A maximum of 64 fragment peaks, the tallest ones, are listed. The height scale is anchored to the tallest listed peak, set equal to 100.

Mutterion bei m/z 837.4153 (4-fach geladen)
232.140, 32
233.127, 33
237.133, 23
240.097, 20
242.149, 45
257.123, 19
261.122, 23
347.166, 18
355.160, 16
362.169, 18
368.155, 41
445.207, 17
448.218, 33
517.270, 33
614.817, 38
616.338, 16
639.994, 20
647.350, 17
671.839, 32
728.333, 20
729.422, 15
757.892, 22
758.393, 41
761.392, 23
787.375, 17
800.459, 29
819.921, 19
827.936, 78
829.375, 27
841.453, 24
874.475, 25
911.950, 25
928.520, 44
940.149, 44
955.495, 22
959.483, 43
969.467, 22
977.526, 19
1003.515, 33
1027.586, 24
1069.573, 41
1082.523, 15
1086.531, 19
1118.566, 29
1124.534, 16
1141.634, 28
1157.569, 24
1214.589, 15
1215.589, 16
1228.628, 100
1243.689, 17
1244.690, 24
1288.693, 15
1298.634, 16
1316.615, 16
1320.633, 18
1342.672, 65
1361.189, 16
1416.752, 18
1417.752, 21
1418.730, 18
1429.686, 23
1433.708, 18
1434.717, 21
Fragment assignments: 448.218 [y3], 647.350 [y5], 761.392 [y6], 874.475 [y7], 1003.515 [y8], 1228.628 [y10], 614.817 [y10(2+)], 1342.672 [y11], 671.839 [y11(2+)], 959.483 [y16(2+)], 639.994 [y16(3+)], 841.453 [b7], 955.495 [b8], 1086.531 [b9], 1157.569 [b10], 1214.589 [b11], 1429.686 [b13], 355.160 [internal PQE], 362.169 [internal PYT], 1215.589 [b11 iso1]
Candidate: IVQTYHVNMAGTNPYTTINPQEINAKWDK
Confidence in the match: 0.90
Runners-up: -
Chemical formula: C149H228N40O46S
Theoretical neutral mass: 3345.6452 Da
Intensity explained: 35%
Bonds covered: 13 of 28
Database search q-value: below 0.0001
Protein's organism: Sparus aurata
Precursor neutral mass: 3345.632 Da
Likely co-fragmented peptide: QQQFNVQALVAVGDR/2 at m/z 836.94, with 257.123 [b2], 347.166 [y3], 517.270 [y5], 616.338 [y6], 729.422 [y7], 800.459 [y8], 928.520 [y9], 1027.586 [y10], 1141.634 [y11], 1288.693 [y12], 1416.752 [y13]

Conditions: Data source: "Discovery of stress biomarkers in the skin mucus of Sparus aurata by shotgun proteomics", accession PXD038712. The analysed material came from Sparus aurata. The sample: material: skin mucus; treatment: hypoxia. The digest was prepared with trypsin. Analysis was carried out on Q Exactive.